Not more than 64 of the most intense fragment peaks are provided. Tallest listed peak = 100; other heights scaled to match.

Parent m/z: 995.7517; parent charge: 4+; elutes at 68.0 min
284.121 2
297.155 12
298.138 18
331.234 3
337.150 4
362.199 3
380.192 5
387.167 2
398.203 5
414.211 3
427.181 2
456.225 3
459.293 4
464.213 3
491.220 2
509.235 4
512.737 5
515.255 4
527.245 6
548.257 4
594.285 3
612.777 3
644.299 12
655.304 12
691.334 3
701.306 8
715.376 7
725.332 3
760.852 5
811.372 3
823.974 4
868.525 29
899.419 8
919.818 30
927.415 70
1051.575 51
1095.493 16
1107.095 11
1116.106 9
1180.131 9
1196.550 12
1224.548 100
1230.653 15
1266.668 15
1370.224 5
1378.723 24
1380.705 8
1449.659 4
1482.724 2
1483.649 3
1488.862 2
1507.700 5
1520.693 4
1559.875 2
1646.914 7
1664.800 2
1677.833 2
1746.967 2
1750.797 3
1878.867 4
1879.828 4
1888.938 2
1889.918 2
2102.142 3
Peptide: RQETEGPEPAEPQATEQPQMVSAEAGHLLPAAAVQAIK (0.90)
Modified residues: none; Backbone bonds with an ion: 18 of 37; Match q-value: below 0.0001; From protein: Nuclear receptor subfamily 0 group B member 1 (Nr0b1, Q61066); Measured neutral mass: 3978.978 Da; Residues whose order the peaks leave open: R1-E3, G6-E8, P12-Q13, P18-V21, E24-L29, P30-V34, A36-K38
Annotated peaks: int(PQA) 297.155 | int(EPA) 298.138 | y3 331.234 | int(PQAT) 398.203 | b3 414.211 | int(EPAE) 427.181 | int(PQMV) 456.225 | y4 459.293 | b8++ 464.213 | b9++ 512.737 | b4 515.255 | int(PQATE) 527.245 | b10++ 548.257 | int(PAEPQA) 594.285 | b11++ 612.777 | b5 644.299 | int(PQATEQ) 655.304 | b13++ 725.332 | b14++ 760.852 | b15++ 811.372 | y17++ 823.974 | y9 868.525 | a8 899.419 | b8 927.415 | y21++ 1051.575 | b10 1095.493 | y22-NH3++ 1107.095 | y23++ 1180.131 | a11 1196.550 | b11 1224.548 | y24++ 1230.653 | y27-NH3++ 1370.224 | y27++ 1378.723 | b13 1449.659 | y15 1488.862 | b14 1520.693 | y16 1559.875 | y17 1646.914 | b16 1750.797 | b17 1878.867 | y21 2102.142

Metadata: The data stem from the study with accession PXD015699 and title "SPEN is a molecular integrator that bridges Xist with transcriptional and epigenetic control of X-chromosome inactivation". Source species: Mus musculus. Recorded for this sample: material: nuclear extract; extract: GFP-trap immunoprecipitate. The peptides come from proteins digested with trypsin. Fragmentation by HCD; spectra measured on Q Exactive HF-X.